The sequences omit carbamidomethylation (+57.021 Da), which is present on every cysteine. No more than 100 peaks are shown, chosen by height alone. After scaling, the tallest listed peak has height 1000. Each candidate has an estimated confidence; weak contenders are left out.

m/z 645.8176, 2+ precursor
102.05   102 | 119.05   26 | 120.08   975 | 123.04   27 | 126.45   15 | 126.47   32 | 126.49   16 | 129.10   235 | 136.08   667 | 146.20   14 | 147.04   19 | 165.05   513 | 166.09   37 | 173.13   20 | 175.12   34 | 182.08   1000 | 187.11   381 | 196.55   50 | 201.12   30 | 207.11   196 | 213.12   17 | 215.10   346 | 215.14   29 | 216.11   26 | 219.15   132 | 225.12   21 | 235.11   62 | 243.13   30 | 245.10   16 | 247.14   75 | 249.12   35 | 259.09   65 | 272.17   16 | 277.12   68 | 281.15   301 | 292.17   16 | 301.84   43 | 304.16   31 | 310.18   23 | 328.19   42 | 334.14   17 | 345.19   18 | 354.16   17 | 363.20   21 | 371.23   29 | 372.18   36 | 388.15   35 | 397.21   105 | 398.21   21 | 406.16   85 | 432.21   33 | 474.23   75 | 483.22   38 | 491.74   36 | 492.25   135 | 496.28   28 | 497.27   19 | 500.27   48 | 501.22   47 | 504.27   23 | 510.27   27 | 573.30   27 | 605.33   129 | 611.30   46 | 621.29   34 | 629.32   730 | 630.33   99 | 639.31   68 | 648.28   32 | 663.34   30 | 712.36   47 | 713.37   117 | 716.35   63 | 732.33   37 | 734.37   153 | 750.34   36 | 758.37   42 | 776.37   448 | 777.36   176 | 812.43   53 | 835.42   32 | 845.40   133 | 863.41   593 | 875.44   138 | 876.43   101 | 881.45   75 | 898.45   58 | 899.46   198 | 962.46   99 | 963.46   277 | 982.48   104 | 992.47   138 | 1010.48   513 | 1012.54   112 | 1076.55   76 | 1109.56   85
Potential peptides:
- AYKELEEFVY: 99%
Modifications: none | Formula: C62H87N11O19 | Cleavages seen: 8 of 9 | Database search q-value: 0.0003 | Protein: guanylate kinase (SMACR_01050, A0A8S8ZW15) | Taxon: Sordaria macrospora | Measured neutral mass: 1289.621 Da | Residues whose order the peaks leave open: A1-Y2
Fragment annotation:
immonium E: 102.05
immonium F: 120.08
immonium Y: 136.08
y1: 182.08
a2: 207.11
int(EL-CO): 215.14
int(FV-CO): 219.15
int(EL-H2O): 225.12
b2: 235.11
int(EL): 243.13
int(FV): 247.14
int(EF-CO): 249.12
int(EE): 259.09
int(EF): 277.12
y2: 281.15
int(YK): 292.17
b3-H2O: 345.19
int(ELE-H2O): 354.16
b3: 363.20
int(KEL): 371.23
int(ELE): 372.18
int(EEF-H2O): 388.15
int(EEF): 406.16
b7++: 432.21
b4-H2O: 474.23
b4: 492.25
int(KELE): 500.27
b5: 605.33
b6: 734.37
a7: 835.42
b7-H2O: 845.40
b7: 863.41
a8: 982.48
b8-H2O: 992.47
b8: 1010.48
b9: 1109.56

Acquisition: Origin (species): Sordaria macrospora. Experimental condition: strain: R19027 (wild type); genotype: wild type; genome: PRJNA391581; material: mycelium; time: 7 days; medium: BMM liquid medium; method: trypsin digestion, pH 8. Protein cleavage by trypsin.